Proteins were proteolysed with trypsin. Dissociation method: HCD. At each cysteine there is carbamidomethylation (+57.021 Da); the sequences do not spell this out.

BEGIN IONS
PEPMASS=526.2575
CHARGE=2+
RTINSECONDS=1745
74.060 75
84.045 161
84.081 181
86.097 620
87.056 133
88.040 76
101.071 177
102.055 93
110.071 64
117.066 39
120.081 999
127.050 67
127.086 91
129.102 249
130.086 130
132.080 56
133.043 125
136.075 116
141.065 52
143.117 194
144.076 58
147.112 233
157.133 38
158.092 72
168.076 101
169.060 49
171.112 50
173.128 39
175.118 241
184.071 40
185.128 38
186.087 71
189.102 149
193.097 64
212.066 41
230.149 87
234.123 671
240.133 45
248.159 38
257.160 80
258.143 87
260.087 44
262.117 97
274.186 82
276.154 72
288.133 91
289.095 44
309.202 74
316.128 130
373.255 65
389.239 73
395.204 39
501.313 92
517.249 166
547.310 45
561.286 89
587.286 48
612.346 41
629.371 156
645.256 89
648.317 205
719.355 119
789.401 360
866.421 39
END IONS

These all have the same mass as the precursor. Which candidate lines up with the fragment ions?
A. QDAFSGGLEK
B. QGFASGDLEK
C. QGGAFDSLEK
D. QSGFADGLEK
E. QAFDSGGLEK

Choice B, QGFASGDLEK. The number of matched b and y ions is 3 for A, 8 for B, 5 for C, 4 for D and 3 for E.

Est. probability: 99%
Peak labels: Imm-F 120.081, Imm-L/I 86.097, y1-H2O 129.102, y1 147.112, y6 648.317, Imm-K-NH3 84.081, a1 101.071, prec-H2O²⁺ 517.249, Imm-E-H2O 84.045, b3-NH3 316.128, y1-NH3 130.086, y7 719.355, b2-H2O 168.076, Imm-E 102.055, y5 561.286, b7-H2O 645.256, y2-H2O 258.143, Imm-D 88.040, y3 389.239, y2 276.154, a2 158.092, b2 186.087, b2-NH3 169.060, int. SGD 260.087, y8 866.421